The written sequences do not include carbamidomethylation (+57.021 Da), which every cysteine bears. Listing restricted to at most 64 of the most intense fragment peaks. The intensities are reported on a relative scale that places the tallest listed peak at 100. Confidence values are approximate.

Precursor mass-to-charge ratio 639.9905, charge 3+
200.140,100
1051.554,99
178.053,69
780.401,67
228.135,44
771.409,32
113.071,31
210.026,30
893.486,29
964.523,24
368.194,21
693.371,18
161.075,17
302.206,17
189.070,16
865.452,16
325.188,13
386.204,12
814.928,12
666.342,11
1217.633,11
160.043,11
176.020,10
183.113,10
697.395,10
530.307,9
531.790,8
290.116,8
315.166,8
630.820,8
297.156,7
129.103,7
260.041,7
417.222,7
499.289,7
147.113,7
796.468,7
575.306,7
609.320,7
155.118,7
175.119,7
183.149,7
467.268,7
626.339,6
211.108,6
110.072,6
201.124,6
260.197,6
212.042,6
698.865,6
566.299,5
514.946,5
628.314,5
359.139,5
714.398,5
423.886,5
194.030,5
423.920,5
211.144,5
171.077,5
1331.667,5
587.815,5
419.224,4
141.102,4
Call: GMTSPINPYKDHMSVLK - 0.99
Precursor mass error: +0.4 ppm
Protein: Zinc finger E-box-binding homeobox 2 (ZEB2, O60315)
Species: Homo sapiens
Ion assignments: imm(H) at 110.072, y1-H2O at 129.103, y1 at 147.113, a2 at 161.075, b2 at 189.070, y2 at 260.197, b3 at 290.116, b4-H2O at 359.139, y10++ at 609.320, y11++ at 666.342, y6 at 714.398, y13++ at 771.409, y14++ at 814.928, y15++ at 865.452, y10 at 1217.633, y11 at 1331.667
Likely interfering peptide: NISAISYINQR (2+, m/z 639.85): y1 at 175.119, b2 at 228.135, b3 at 315.166, b4 at 386.204, y3 at 417.222, b5 at 499.289, y4 at 530.307, y5 at 693.371, y6 at 780.401, y7 at 893.486, y8 at 964.523, y9 at 1051.554

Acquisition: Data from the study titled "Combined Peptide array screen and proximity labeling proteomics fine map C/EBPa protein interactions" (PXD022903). The sample was prepared from Homo sapiens. Sample details: strain: NB4; material: cells; extract: neutravidin pulldown of biotinylated proteins; method: BioID, label-free DDA, Q Exactive HF-X. Enzyme used for proteolysis: trypsin. Acquired with HCD fragmentation.